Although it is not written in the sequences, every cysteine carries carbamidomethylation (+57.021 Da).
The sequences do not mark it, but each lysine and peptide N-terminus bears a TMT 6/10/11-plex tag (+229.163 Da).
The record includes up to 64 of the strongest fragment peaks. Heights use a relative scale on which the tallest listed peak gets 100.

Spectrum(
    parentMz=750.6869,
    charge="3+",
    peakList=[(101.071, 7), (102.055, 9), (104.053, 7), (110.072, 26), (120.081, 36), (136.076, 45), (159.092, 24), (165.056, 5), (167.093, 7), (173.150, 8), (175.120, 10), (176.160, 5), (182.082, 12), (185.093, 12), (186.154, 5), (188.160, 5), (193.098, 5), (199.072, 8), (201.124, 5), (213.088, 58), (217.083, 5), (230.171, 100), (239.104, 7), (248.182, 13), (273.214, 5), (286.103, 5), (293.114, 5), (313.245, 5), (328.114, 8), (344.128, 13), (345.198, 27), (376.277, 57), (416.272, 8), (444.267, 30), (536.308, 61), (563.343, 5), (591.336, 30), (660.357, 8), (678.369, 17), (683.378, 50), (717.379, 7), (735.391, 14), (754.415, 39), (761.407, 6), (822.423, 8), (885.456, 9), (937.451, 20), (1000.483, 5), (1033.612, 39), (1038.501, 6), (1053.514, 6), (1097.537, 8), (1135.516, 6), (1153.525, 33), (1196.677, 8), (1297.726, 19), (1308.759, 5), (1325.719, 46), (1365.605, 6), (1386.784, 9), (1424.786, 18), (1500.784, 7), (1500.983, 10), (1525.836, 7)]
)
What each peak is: y1 +K 376.28 | y2 +C 536.31 | y3 +F 683.38 | y4 +A 754.42 | y5 +M 885.46 | y6 +D 1000.48 | y7 +P 1097.54 | b1 +D 345.20 | b2 +V 444.27 | b3 +F 591.34 | b4 +S 678.37 | b5 +G 735.39 | b6 +S 822.42 | b7 +D 937.45 | b8 +T 1038.50 | b9 +D 1153.53 | b11 +PD 1365.61 | b4-H2O 660.36 | b5-H2O 717.38 | b9-H2O 1135.52 | a2 416.27 | a3 563.34 | internal DP-CO 185.09 | internal DT-H2O 199.07 | internal DP 213.09 | internal DT 217.08 | internal DPD 328.11 | internal PDM 344.13 | imm(M) 104.05 | imm(F) 120.08 | tag ion 230.17
Putative peptide: DVFSGSDTDPDMAFCK (99%)
Error: +0.1 ppm
Share of listed intensity explained: 64%
Backbone bonds with an ion: 15 of 15
Protein's organism: Homo sapiens
Measured neutral mass: 2249.039 Da
Order not fixed by the main ion series: none

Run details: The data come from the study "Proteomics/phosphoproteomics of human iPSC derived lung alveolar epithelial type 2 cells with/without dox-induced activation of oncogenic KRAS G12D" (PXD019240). The sample analysed here came from Homo sapiens. The sample: strain: iPSC line with NKX2-1 GFP and SFTPC tdTomato reporters; material: iPSC-derived alveolar epithelial type 2 cells; genotype: doxycycline-inducible KRAS G12D in AAVS1; extract: whole proteome; tmt mix: doxycycline vs vehicle. The proteins underwent trypsin digestion. Spectrometer: Q Exactive HF-X. Fragments with a clear isotope pattern were recalculated as singly charged ions.